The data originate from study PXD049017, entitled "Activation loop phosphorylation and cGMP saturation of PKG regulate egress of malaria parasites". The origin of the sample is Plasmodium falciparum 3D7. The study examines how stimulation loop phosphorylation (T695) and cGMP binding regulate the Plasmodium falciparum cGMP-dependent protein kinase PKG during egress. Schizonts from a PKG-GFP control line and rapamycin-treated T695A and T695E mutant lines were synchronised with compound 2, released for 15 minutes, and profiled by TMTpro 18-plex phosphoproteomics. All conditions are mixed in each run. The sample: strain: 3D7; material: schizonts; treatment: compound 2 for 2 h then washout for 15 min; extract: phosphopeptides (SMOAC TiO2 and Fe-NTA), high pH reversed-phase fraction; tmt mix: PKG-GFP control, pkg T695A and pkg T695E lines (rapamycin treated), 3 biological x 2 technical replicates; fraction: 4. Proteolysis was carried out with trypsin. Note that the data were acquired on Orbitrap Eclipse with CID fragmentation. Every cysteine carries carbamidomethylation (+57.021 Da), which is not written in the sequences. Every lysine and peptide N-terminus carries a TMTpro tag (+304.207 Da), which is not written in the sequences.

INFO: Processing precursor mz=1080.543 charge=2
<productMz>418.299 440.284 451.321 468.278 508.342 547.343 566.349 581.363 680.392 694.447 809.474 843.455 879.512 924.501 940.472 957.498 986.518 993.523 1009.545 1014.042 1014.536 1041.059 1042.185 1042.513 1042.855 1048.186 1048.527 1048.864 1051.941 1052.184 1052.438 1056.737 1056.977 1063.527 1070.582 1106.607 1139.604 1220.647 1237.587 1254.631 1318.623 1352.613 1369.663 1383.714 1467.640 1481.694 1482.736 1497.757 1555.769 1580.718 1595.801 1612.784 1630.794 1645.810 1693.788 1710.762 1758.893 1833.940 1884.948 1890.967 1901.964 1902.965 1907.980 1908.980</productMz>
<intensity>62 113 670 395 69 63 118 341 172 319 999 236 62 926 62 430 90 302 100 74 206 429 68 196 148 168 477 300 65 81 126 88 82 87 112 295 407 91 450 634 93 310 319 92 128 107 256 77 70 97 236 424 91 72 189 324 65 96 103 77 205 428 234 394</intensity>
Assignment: IEFYEQS[Phospho]LEEGK
Certainty: 90%
Modifications: phosphorylation on S7 | Calculated mass: 2159.0685 Da | Matched intensity: 7% | Bonds covered: 6 of 11 | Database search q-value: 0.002 | Protein: PH domain-containing protein (PF3D7_1019600, Q8IJK6) | Position in protein: 6-17 | Protein's organism: Plasmodium falciparum | Observed mass: 2159.071 Da
Matched peaks: 451.321 -> y1+ | 986.518 -> b5+ | 508.342 -> y2+ | 547.343 -> b2+ | 418.299 -> b1+ | 879.512 -> y5+